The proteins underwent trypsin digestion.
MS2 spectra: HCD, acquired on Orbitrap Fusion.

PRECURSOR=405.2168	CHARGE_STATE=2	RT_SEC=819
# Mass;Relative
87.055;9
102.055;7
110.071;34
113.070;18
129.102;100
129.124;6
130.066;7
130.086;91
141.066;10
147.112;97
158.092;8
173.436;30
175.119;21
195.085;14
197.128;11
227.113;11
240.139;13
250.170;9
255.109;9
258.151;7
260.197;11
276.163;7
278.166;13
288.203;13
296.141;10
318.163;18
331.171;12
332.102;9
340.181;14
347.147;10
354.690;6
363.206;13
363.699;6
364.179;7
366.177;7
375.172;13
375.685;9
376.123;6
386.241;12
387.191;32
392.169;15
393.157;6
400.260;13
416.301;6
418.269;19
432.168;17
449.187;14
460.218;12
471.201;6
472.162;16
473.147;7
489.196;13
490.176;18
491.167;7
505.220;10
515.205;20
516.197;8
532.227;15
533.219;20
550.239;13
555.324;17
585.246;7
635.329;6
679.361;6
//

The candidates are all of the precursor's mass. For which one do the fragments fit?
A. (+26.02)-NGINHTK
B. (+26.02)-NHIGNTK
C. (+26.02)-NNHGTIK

Candidate C.

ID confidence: very likely
Assignments: imm(N) (87.055); imm(H) (110.071); a1 (113.070); y1-H2O (129.102); y1-NH3 (130.086); b1 (141.066); y1 (147.112); a2 (227.113); b2 (255.109); y2 (260.197); y5(2+) (278.166); b3 (392.169); y4 (418.269); b4 (449.187); b5-H2O (532.227); b5 (550.239); y5 (555.324)